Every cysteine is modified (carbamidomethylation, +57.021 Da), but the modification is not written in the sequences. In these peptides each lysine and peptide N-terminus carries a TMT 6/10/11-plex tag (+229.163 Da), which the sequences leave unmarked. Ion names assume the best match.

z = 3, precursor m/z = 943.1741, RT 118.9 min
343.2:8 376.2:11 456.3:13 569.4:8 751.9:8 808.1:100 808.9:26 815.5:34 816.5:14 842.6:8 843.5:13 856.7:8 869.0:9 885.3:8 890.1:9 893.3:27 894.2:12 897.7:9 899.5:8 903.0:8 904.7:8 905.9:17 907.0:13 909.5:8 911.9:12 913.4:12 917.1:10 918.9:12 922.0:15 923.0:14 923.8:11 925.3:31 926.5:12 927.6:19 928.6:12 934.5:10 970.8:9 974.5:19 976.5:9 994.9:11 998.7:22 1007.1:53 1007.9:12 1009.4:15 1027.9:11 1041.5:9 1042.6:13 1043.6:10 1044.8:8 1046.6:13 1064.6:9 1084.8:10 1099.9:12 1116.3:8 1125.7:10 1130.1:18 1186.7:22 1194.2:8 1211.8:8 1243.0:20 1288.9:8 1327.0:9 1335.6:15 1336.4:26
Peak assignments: 376.2 [y1 +K]; 974.5 [y7]; 751.9 [y11 2+]; 1007.1 [y16 2+]; 1064.6 [y17 2+ +D]; 1130.1 [y18 2+ +M]; 1186.7 [y19 2+ +I]; 343.2 [b1 +L]; 456.3 [b2 +I]; 569.4 [b3 +I]; 815.5 [b5 +MD]; 1042.6 [b7 +NL]; 927.6 [b14 2+]; 1043.6 [b7 13C]
Assignment: LIIMDNLGPEQERDTGQSPQK, probability 0.99
Modifications: only the fixed ones
Monoisotopic mass: 2826.4951 Da
Error: +1.9 ppm
Matched intensity: 26%
Bonds covered: 9 of 20
Organism: Homo sapiens
Order not fixed by the main ion series: N6-L7, G8-E10, Q11-D14, T15-Q20

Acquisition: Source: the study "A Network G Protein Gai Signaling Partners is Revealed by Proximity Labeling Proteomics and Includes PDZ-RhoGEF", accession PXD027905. The specimen is from Homo sapiens. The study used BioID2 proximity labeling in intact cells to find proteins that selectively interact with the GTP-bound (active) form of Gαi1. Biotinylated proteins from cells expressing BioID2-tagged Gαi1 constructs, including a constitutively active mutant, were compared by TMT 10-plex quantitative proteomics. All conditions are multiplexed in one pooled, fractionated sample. Peptides were generated by digestion with trypsin. Data were collected with CID fragmentation on Orbitrap Fusion. The fragment scans are low resolution (about ±0.5 m/z).